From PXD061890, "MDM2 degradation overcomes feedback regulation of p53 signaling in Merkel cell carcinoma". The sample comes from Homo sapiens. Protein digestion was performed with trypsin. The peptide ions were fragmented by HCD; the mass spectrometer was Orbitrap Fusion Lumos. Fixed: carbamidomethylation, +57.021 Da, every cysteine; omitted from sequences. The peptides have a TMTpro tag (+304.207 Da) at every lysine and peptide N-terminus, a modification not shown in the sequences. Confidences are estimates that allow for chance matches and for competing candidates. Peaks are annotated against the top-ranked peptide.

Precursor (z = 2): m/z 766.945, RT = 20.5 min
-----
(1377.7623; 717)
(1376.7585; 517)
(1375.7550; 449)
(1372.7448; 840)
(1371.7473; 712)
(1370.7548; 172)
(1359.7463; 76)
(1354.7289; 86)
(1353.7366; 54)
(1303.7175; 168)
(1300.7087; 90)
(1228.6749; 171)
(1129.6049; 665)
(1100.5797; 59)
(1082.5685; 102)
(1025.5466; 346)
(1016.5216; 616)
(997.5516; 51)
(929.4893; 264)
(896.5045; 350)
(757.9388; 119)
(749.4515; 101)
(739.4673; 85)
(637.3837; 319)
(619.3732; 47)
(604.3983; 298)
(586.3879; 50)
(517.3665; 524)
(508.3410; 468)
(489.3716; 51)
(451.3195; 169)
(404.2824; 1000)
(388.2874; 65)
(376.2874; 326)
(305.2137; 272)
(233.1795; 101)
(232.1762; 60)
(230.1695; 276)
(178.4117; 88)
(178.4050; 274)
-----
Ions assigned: 451.3195 y1, 508.3410 y2, 637.3837 y3, 929.4893 y5, 1016.5216 y6, 1129.6049 y7, 404.2824 b1, 517.3665 b2, 604.3983 b3, 896.5045 b5, 1025.5466 b6, 1082.5685 b7, 619.3732 y3-H2O, 586.3879 b3-H2O, 749.4515 b4-H2O, 376.2874 a1, 489.3716 a2, 997.5516 a6, 757.9388 precursor-H2O 2+, 305.2137 intact tag
What it could be: {"VISYEEGK": "99%"}
Mods: only the fixed ones | Molecular formula: C57[13C]14H115N11[15N]4O21 | Monoisotopic mass: 1531.8743 Da | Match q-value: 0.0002 | Organism: Homo sapiens | Precursor neutral mass: 1531.875 Da